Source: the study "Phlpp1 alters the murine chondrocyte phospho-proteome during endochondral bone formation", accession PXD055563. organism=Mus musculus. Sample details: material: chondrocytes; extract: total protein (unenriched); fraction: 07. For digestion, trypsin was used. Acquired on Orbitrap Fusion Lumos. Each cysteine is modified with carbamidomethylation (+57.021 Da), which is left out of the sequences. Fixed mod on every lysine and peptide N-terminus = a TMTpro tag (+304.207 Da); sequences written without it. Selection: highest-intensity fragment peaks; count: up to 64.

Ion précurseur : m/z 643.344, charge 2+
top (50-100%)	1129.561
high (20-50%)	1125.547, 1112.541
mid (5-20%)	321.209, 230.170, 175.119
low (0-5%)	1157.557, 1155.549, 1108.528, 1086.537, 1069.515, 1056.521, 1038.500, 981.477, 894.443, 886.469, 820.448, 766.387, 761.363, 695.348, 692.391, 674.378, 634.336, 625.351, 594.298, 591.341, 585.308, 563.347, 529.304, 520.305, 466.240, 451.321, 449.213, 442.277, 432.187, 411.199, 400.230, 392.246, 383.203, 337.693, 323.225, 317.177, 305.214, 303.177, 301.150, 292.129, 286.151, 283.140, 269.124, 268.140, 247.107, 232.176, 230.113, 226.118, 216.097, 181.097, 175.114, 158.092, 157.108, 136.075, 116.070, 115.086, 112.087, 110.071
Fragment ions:
  175.119 y1
  303.177 y2
  466.240 y3
  594.298 y4
  695.348 y5
  766.387 y6
  894.443 y7
  392.246 b1
  520.305 b2
  591.341 b3
  692.391 b4
  820.448 b5
  157.108 y1-H2O
  158.092 y1-NH3
  286.151 y2-NH3
  449.213 y3-NH3
  674.378 b4-H2O
  563.347 a3
  634.336 precursor-H2O^2+
  283.140 QAT-H2O internal
  301.150 QAT internal
  112.087 immonium R-NH3
  136.075 immonium Y
  305.214 tag ion
Interpretation: SQATQYQR (near certain)
PTMs: only the fixed ones
Formula: C48[13C]7H89N15[15N]2O18
Theoretical neutral mass: 1284.6747 Da
Share of listed intensity explained: 25%
Bond coverage: 7 of 7
Protein match: Apoptotic protease-activating factor 1 (Apaf1, O88879)
Taxon: Mus musculus
Observed mass: 1284.673 Da